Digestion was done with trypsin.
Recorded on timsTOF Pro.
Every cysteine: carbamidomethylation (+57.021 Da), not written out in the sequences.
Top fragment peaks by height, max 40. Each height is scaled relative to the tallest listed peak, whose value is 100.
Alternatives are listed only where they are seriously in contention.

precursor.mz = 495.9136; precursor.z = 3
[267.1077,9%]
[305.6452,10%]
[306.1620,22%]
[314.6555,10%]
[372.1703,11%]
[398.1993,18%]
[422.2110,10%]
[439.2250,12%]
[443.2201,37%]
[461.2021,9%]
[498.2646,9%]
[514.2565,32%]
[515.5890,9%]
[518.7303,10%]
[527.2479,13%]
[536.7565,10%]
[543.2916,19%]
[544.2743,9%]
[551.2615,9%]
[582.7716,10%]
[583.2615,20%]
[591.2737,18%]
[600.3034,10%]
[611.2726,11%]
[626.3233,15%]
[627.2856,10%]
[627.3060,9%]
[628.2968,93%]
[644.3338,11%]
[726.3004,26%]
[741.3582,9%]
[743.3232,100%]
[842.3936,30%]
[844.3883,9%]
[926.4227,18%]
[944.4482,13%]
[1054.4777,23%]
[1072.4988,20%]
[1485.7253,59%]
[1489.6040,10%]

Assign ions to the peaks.
y(2) +MR at 306.16; y(3) +H at 443.22; y(4) +A at 514.26; y(5) +N at 628.30; y(5)²⁺ at 314.66; y(6) +D at 743.32; y(6)²⁺ at 372.17; y(7) +V at 842.39; b(5) at 543.29; b(6) +T at 644.33; y(5)-NH3 at 611.27; y(6)-NH3 at 726.30; y(8)-NH3 at 926.42; y(9)-NH3 at 1054.48; y(9)-H2O²⁺ at 527.25; y(10)-H2O²⁺ at 591.27; y(11)-NH3²⁺ at 627.29; b(4)-NH3 at 398.20; b(6)-H2O at 626.32; b(6)-NH3 at 627.31; precursor at 1485.73

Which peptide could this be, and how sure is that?
SKAQQTVDNAHMR [firm]

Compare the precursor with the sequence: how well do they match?
The calculated m/z comes out at 495.9124, for an error of +2.4 ppm.

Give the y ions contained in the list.
y2, y3, y4, y5, y6 and y7.

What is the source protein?
DUF4170 domain-containing protein (BruAb2_0209, Q579N2), residues 51 to 63.

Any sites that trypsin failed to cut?
It contains 1, located after K2.